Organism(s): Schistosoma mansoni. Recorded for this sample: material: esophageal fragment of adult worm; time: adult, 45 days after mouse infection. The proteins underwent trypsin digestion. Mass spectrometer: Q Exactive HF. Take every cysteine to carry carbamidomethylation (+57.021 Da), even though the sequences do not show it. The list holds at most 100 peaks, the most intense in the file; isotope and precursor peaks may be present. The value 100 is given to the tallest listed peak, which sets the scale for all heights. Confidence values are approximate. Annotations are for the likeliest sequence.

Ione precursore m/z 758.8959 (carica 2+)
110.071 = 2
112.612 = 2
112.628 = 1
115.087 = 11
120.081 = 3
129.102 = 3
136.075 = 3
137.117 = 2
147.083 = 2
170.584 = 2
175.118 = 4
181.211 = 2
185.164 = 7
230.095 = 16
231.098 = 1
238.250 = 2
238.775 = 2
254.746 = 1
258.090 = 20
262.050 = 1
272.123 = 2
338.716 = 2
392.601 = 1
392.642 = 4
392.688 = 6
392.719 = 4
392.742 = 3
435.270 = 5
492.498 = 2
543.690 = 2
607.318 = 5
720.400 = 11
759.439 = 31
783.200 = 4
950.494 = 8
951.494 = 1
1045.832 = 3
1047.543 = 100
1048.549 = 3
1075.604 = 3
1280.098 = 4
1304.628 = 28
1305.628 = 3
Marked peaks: 175.12 is y1 +R, 435.27 is y3 +IF, 607.32 is y5 +GD, 720.40 is y6 +I, 950.49 is y8 +TE, 1047.54 is y9 +P, 1304.63 is y11 +PC, 185.16 is a2, 230.10 is internal-PC-CO, 231.10 is internal-TE, 258.09 is internal-PC, 120.08 is Imm-F, 951.49 is y8 13C, 1048.55 is y9 13C, 1305.63 is y11 13C
Interpretation: LVPCPTEIGDIFR
Conf.: secure
Modified residues: only the fixed ones
Molecular formula: C68H109N17O20S
Monoisotopic mass: 1515.7756 Da
Precursor mass error: +1.1 ppm
Bonds covered: 7 of 12
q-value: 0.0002
Measured neutral mass: 1515.777 Da